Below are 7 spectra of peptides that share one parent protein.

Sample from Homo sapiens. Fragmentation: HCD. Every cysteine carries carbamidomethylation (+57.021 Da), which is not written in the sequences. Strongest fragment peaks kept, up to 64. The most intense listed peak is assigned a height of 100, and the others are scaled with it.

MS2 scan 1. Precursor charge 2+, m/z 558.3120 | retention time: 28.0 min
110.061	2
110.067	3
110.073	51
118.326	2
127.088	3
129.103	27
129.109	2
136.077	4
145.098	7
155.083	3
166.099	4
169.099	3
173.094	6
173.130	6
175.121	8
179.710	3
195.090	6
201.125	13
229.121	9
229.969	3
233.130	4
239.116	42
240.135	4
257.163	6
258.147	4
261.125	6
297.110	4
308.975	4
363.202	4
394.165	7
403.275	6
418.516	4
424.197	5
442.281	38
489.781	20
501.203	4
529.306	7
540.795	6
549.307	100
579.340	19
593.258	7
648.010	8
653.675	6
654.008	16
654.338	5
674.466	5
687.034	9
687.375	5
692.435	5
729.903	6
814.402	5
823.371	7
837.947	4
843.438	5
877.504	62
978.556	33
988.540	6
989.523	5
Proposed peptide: HTGQLHPAVR
Confidence in the match: almost certain
Labelled peaks:
110.061	2	?
110.067	3	?
110.073	51	immonium H
118.326	2	?
127.088	3	?
129.103	27	?
129.109	2	?
136.077	4	?
145.098	7	?
155.083	3	?
166.099	4	?
169.099	3	PA internal
173.094	6	?
173.130	6	?
175.121	8	y_1+
179.710	3	?
195.090	6	?
201.125	13	?
229.121	9	?
229.969	3	?
233.130	4	?
239.116	42	b_2+
240.135	4	?
257.163	6	y_2-NH3+
258.147	4	?
261.125	6	?
297.110	4	?
308.975	4	?
363.202	4	?
394.165	7	?
403.275	6	?
418.516	4	?
424.197	5	b_4+
442.281	38	y_4+
489.781	20	y_9++
501.203	4	?
529.306	7	?
540.795	6	?
549.307	100	precursor-H2O++
579.340	19	y_5+
593.258	7	?
648.010	8	?
653.675	6	?
654.008	16	?
654.338	5	?
674.466	5	?
687.034	9	?
687.375	5	?
692.435	5	?
729.903	6	?
814.402	5	?
823.371	7	?
837.947	4	?
843.438	5	?
877.504	62	y_8+
978.556	33	y_9+
988.540	6	?
989.523	5	?

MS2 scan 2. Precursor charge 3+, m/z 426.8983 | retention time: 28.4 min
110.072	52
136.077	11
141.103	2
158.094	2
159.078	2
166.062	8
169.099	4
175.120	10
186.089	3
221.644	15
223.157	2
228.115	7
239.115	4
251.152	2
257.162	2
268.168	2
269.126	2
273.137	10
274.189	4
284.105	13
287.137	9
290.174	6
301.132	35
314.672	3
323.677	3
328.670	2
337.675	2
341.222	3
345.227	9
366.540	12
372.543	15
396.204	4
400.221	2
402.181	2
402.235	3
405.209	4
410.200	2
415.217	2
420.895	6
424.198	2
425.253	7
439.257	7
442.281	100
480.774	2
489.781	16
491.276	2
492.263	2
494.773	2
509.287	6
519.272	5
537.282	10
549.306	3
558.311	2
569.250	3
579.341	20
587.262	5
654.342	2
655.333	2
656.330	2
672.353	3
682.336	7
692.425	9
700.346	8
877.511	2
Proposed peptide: YHTGQLHPAVR
Confidence in the match: almost certain
Labelled peaks:
110.072	52	immonium H
136.077	11	immonium Y
141.103	2	PA-CO internal
158.094	2	y_1-NH3+
159.078	2	TG internal
166.062	8	?
169.099	4	PA internal
175.120	10	y_1+
186.089	3	GQ internal
221.644	15	y_4++
223.157	2	LH-CO internal
228.115	7	?
239.115	4	HT internal
251.152	2	LH internal
257.162	2	y_2-NH3+
268.168	2	PAV internal
269.126	2	TGQ-H2O internal
273.137	10	a_2+
274.189	4	y_2+
284.105	13	?
287.137	9	TGQ internal
290.174	6	y_5++
301.132	35	b_2+
314.672	3	?
323.677	3	?
328.670	2	?
337.675	2	?
341.222	3	?
345.227	9	y_3+
366.540	12	?
372.543	15	y_10+++
396.204	4	?
400.221	2	TGQL internal
402.181	2	b_3+
402.235	3	y_7-NH3++
405.209	4	?
410.200	2	b_7-H2O++
415.217	2	?
420.895	6	precursor-H2O+++
424.198	2	HTGQ internal
425.253	7	y_4-NH3+
439.257	7	y_8++
442.281	100	y_4+
480.774	2	y_9-H2O++
489.781	16	y_9++
491.276	2	?
492.263	2	?
494.773	2	?
509.287	6	?
519.272	5	?
537.282	10	?
549.306	3	y_10-H2O++
558.311	2	y_10++
569.250	3	b_5-H2O+
579.341	20	y_5+
587.262	5	b_5+
654.342	2	?
655.333	2	?
656.330	2	?
672.353	3	a_6+
682.336	7	b_6-H2O+
692.425	9	y_6+
700.346	8	b_6+
877.511	2	y_8+

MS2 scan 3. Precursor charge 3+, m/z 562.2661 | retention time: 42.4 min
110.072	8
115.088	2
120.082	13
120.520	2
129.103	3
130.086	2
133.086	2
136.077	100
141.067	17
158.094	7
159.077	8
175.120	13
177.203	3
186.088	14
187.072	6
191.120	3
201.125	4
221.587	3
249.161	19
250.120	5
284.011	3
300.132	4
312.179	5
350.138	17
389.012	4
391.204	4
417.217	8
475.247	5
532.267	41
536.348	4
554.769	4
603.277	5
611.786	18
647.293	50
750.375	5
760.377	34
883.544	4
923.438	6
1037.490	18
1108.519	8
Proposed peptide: ADYINANYIDGYHR
Confidence in the match: almost certain
Labelled peaks:
110.072	8	immonium H
115.088	2	?
120.082	13	?
120.520	2	?
129.103	3	?
130.086	2	?
133.086	2	?
136.077	100	immonium Y
141.067	17	?
158.094	7	y_1-NH3+
159.077	8	a_2+
175.120	13	y_1+
177.203	3	?
186.088	14	NA internal
187.072	6	b_2+
191.120	3	?
201.125	4	?
221.587	3	?
249.161	19	?
250.120	5	?
284.011	3	?
300.132	4	NAN internal
312.179	5	y_2+
350.138	17	b_3+
389.012	4	?
391.204	4	?
417.217	8	?
475.247	5	y_3+
532.267	41	y_4+
536.348	4	?
554.769	4	y_9++
603.277	5	y_10-NH3++
611.786	18	y_10++
647.293	50	y_5+
750.375	5	?
760.377	34	y_6+
883.544	4	?
923.438	6	y_7+
1037.490	18	y_8+
1108.519	8	y_9+

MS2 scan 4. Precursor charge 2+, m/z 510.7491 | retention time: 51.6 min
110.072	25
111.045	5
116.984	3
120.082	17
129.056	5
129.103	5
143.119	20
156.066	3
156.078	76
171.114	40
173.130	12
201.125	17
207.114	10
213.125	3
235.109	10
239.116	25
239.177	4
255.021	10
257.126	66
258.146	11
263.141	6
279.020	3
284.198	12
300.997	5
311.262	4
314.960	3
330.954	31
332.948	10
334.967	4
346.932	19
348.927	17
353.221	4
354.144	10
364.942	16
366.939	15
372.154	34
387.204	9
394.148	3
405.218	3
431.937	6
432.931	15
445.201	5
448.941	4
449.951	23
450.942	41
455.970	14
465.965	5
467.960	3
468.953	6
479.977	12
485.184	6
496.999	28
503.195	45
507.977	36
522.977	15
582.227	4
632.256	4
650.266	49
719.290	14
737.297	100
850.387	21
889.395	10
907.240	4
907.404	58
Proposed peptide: LGLSFMDTH
Confidence in the match: almost certain
Labelled peaks:
110.072	25	immonium H
111.045	5	?
116.984	3	?
120.082	17	immonium F
129.056	5	?
129.103	5	?
143.119	20	a_2+
156.066	3	?
156.078	76	y_1+
171.114	40	b_2+
173.130	12	LS-CO internal
201.125	17	LS internal
207.114	10	SF-CO internal
213.125	3	?
235.109	10	SF internal
239.116	25	y_2-H2O+
239.177	4	?
255.021	10	?
257.126	66	y_2+
258.146	11	GLS internal
263.141	6	?
279.020	3	?
284.198	12	b_3+
300.997	5	?
311.262	4	?
314.960	3	?
330.954	31	?
332.948	10	?
334.967	4	?
346.932	19	?
348.927	17	?
353.221	4	b_4-H2O+
354.144	10	y_3-H2O+
364.942	16	?
366.939	15	?
372.154	34	y_3+
387.204	9	?
394.148	3	FMD internal
405.218	3	GLSF internal
431.937	6	?
432.931	15	?
445.201	5	y_8-H2O++
448.941	4	?
449.951	23	?
450.942	41	?
455.970	14	?
465.965	5	?
467.960	3	?
468.953	6	?
479.977	12	?
485.184	6	y_4-H2O+
496.999	28	?
503.195	45	y_4+
507.977	36	?
522.977	15	?
582.227	4	?
632.256	4	y_5-H2O+
650.266	49	y_5+
719.290	14	y_6-H2O+
737.297	100	y_6+
850.387	21	y_7+
889.395	10	y_8-H2O+
907.240	4	?
907.404	58	y_8+

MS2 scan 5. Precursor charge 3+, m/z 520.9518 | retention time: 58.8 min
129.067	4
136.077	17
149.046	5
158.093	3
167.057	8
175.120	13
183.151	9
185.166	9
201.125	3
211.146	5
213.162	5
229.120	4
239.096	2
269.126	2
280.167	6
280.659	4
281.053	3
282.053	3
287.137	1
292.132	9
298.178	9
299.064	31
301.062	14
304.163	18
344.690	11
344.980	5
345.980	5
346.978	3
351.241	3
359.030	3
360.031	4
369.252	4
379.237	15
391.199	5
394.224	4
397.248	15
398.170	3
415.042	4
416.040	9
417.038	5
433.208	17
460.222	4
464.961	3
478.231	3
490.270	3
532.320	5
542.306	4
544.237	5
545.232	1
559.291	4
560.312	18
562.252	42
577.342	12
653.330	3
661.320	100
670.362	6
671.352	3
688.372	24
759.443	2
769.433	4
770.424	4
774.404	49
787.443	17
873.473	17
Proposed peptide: PISVYQVIVEEER
Confidence in the match: almost certain
Labelled peaks:
129.067	4	?
136.077	17	immonium Y
149.046	5	?
158.093	3	y_1-NH3+
167.057	8	?
175.120	13	y_1+
183.151	9	a_2+
185.166	9	VI-CO internal
201.125	3	IS internal
211.146	5	b_2+
213.162	5	VI internal
229.120	4	VE internal
239.096	2	?
269.126	2	?
280.167	6	b_3-H2O+
280.659	4	?
281.053	3	?
282.053	3	?
287.137	1	y_2-NH3+
292.132	9	YQ internal
298.178	9	b_3+
299.064	31	?
301.062	14	?
304.163	18	y_2+
344.690	11	?
344.980	5	?
345.980	5	?
346.978	3	?
351.241	3	?
359.030	3	?
360.031	4	?
369.252	4	a_4+
379.237	15	b_4-H2O+
391.199	5	VYQ internal
394.224	4	?
397.248	15	b_4+
398.170	3	?
415.042	4	?
416.040	9	?
417.038	5	?
433.208	17	y_3+
460.222	4	?
464.961	3	?
478.231	3	SVYQ internal
490.270	3	VYQV internal
532.320	5	a_5+
542.306	4	b_5-H2O+
544.237	5	y_4-H2O+
545.232	1	?
559.291	4	?
560.312	18	b_5+
562.252	42	y_4+
577.342	12	?
653.330	3	?
661.320	100	y_5+
670.362	6	b_6-H2O+
671.352	3	b_6-NH3+
688.372	24	b_6+
759.443	2	a_7+
769.433	4	b_7-H2O+
770.424	4	?
774.404	49	y_6+
787.443	17	b_7+
873.473	17	y_7+

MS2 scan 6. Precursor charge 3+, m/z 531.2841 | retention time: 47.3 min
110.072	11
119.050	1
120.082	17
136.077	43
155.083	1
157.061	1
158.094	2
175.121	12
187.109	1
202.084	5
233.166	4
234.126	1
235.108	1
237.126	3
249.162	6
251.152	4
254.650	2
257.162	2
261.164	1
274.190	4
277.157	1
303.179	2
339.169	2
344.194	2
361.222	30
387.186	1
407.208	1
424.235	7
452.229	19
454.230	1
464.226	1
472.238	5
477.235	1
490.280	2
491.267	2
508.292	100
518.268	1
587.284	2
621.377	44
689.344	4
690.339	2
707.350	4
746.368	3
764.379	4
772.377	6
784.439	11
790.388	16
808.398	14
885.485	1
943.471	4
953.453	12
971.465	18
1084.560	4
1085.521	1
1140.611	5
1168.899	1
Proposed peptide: SNLHPGTTYLFSVR
Confidence in the match: almost certain
Labelled peaks:
110.072	11	immonium H
119.050	1	?
120.082	17	immonium F
136.077	43	immonium Y
155.083	1	PG internal
157.061	1	?
158.094	2	y_1-NH3+
175.121	12	y_1+
187.109	1	SV internal
202.084	5	b_2+
233.166	4	LF-CO internal
234.126	1	?
235.108	1	FS internal
237.126	3	?
249.162	6	YL-CO internal
251.152	4	LH internal
254.650	2	y_4++
257.162	2	y_2-NH3+
261.164	1	LF internal
274.190	4	y_2+
277.157	1	YL internal
303.179	2	?
339.169	2	?
344.194	2	y_3-NH3+
361.222	30	y_3+
387.186	1	?
407.208	1	?
424.235	7	a_4+
452.229	19	b_4+
454.230	1	?
464.226	1	?
472.238	5	?
477.235	1	b_9-H2O++
490.280	2	y_4-H2O+
491.267	2	y_4-NH3+
508.292	100	y_4+
518.268	1	?
587.284	2	?
621.377	44	y_5+
689.344	4	b_7-H2O+
690.339	2	?
707.350	4	b_7+
746.368	3	?
764.379	4	?
772.377	6	?
784.439	11	y_6+
790.388	16	b_8-H2O+
808.398	14	b_8+
885.485	1	y_7+
943.471	4	a_9+
953.453	12	b_9-H2O+
971.465	18	b_9+
1084.560	4	b_10+
1085.521	1	?
1140.611	5	y_10+
1168.899	1	?

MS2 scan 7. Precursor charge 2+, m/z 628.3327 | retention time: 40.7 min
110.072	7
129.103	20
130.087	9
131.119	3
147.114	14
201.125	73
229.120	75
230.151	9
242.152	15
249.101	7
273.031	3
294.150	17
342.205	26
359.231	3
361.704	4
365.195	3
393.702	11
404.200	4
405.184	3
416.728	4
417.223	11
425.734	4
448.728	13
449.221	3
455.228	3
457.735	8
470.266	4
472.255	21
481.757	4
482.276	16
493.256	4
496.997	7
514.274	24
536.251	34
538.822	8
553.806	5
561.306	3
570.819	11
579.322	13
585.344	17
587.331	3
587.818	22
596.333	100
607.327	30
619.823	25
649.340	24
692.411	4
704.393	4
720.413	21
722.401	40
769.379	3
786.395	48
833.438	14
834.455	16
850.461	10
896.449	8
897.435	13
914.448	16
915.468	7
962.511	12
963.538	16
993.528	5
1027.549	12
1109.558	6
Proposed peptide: DLLQHINQM[Oxidation]K
Confidence in the match: almost certain
Labelled peaks:
110.072	7	immonium H
129.103	20	y_1-H2O+
130.087	9	y_1-NH3+
131.119	3	?
147.114	14	y_1+
201.125	73	a_2+
229.120	75	b_2+
230.151	9	y_2-CH4SO+
242.152	15	LQ internal
249.101	7	?
273.031	3	?
294.150	17	y_2+
342.205	26	b_3+
359.231	3	?
361.704	4	y_6-CH4SO++
365.195	3	HIN internal
393.702	11	y_6++
404.200	4	y_3-H2O+
405.184	3	y_3-NH3+
416.728	4	?
417.223	11	?
425.734	4	y_7-CH4SO++
448.728	13	?
449.221	3	y_7-NH3++
455.228	3	?
457.735	8	y_7++
470.266	4	b_4+
472.255	21	y_4-CH4SO+
481.757	4	b_8++
482.276	16	y_8-CH4SO++
493.256	4	QHIN internal
496.997	7	?
514.274	24	y_8++
536.251	34	y_4+
538.822	8	y_9-CH4SO++
553.806	5	?
561.306	3	?
570.819	11	y_9++
579.322	13	?
585.344	17	y_5-CH4SO+
587.331	3	?
587.818	22	?
596.333	100	precursor-CH4SO++
607.327	30	b_5+
619.823	25	precursor-NH3++
649.340	24	y_5+
692.411	4	a_6+
704.393	4	?
720.413	21	b_6+
722.401	40	y_6-CH4SO+
769.379	3	y_6-NH3+
786.395	48	y_6+
833.438	14	?
834.455	16	b_7+
850.461	10	y_7-CH4SO+
896.449	8	?
897.435	13	y_7-NH3+
914.448	16	y_7+
915.468	7	?
962.511	12	b_8+
963.538	16	?
993.528	5	?
1027.549	12	y_8+
1109.558	6	b_9+

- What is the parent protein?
  Receptor-type tyrosine-protein phosphatase U (PTPRU, Q92729).

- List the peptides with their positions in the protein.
  SNLHPGTTYLFSVR (555-568), PISVYQVIVEEER (621-633), LGLSFMDTH (822-830), YHTGQLHPAVR (865-875), HTGQLHPAVR (866-875), DLLQHINQMK (878-887), ADYINANYIDGYHR (941-954).

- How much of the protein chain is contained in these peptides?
  The peptides include 71 of the 1446 residues of the protein (5%).